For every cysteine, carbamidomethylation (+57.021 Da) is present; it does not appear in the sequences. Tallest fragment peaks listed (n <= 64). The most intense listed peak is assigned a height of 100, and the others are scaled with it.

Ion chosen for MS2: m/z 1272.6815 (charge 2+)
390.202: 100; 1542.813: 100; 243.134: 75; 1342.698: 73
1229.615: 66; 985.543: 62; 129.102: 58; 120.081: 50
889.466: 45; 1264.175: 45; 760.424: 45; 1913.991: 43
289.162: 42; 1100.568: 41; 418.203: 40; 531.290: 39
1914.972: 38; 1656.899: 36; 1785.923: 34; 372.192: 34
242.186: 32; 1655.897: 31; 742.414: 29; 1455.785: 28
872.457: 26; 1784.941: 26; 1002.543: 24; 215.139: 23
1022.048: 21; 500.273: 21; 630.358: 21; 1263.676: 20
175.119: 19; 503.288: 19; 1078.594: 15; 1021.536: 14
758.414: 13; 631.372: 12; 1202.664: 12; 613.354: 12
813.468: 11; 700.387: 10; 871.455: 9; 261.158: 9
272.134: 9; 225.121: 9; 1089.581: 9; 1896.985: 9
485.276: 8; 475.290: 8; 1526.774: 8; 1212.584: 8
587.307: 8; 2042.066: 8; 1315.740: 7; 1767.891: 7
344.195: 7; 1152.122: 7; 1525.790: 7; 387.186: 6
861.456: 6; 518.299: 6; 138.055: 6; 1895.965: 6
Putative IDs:
1. ELFLKEEISLLEDLNQVIENR: 99%
Mods: none
Calculated mass: 2543.3483 Da
Bond coverage: 19 of 20
Protein match: Sarcalumenin (Srl, Q7TQ48)
Position in protein: 304-324
Observed mass: 2543.348 Da
Fragment ions:
ion	m/z
imm. F	120.081
y1	175.119
a2	215.139
b2-H2O	225.121
internal LK	242.186
b2	243.134
internal LF	261.158
y2-NH3	272.134
y2	289.162
b3-H2O	372.192
internal KEE	387.186
b3	390.202
y3	418.203
a4	475.290
b4-H2O	485.276
internal LKEE	500.273
b4	503.288
internal FLKE	518.299
y4	531.290
y5	630.358
b6-H2O	742.414
y6	758.414
b6	760.424
b7-H2O	871.455
y7	872.457
b7	889.466
y8	985.543
b8	1002.543
y17²⁺	1021.536
b9	1089.581
y9	1100.568
b10	1202.664
y10-NH3	1212.584
y10	1229.615
prec-H2O²⁺	1263.676
prec-NH3²⁺	1264.175
b11	1315.740
y11	1342.698
y12	1455.785
y13-NH3	1525.790
y13	1542.813
y14	1655.897
y14 13C	1656.899
y15-NH3	1767.891
y15	1784.941
y16-H2O	1895.965
b16-H2O	1896.985
y16	1913.991
y17	2042.066

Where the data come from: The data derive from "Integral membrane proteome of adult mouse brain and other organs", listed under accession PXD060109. The analysed material came from Mus musculus. Recorded for this sample: genotype: wild type; material: heart; extract: integral membrane fraction (carbonate-extracted); time: adult. Digestion enzyme: trypsin.